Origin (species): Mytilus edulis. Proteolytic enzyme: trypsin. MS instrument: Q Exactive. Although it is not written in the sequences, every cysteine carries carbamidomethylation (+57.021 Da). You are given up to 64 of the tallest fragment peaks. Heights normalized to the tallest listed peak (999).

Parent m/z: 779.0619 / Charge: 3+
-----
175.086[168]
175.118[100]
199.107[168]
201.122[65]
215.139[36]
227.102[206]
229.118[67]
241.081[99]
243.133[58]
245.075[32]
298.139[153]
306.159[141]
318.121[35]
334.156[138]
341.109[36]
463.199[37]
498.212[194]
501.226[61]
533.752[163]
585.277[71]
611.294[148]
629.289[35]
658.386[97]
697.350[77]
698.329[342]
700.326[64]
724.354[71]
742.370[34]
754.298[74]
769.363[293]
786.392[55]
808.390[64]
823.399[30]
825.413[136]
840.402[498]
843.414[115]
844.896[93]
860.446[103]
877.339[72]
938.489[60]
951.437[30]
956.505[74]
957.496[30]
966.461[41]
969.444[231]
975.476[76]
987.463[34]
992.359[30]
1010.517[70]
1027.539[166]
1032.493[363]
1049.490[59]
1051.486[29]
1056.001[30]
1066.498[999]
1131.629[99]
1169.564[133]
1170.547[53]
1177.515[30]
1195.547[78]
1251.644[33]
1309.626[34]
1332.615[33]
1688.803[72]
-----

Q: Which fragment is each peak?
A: 175.12 [y(1)] | 199.11 [int EP-CO] | 201.12 [int IS] | 215.14 [int LT] | 227.10 [int EP] | 243.13 [int LE] | 298.14 [int PEA] | 318.12 [y(2)-NH3] | 498.21 [y(3)] | 501.23 [b(6)] | 533.75 [y(9)++] | 611.29 [y(4)] | 629.29 [b(7)] | 698.33 [y(5)] | 724.35 [b(8)-H2O] | 742.37 [b(8)] | 769.36 [y(6)] | 825.41 [b(9)-H2O] | 840.40 [y(7)] | 843.41 [b(9)] | 938.49 [b(10)-H2O] | 951.44 [y(8)-H2O] | 956.51 [b(10)] | 969.44 [y(8)] | 975.48 [y(17)++] | 1010.52 [b(11)-NH3] | 1027.54 [b(11)] | 1066.50 [y(9)] | 1195.55 [y(10)] | 1251.64 [b(13)-H2O]

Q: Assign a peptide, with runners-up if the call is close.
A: AGISGDQLTLALEPEAASLYCR (secure, 99%)

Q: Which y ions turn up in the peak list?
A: y1, y3, y4, y5, y6, y7, y8, y9, y10 and y17.

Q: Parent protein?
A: Uncharacterized protein (MEDL_23249, A0A8S3RKD9), residues 355 to 376.

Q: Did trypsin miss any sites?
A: No missed cleavages.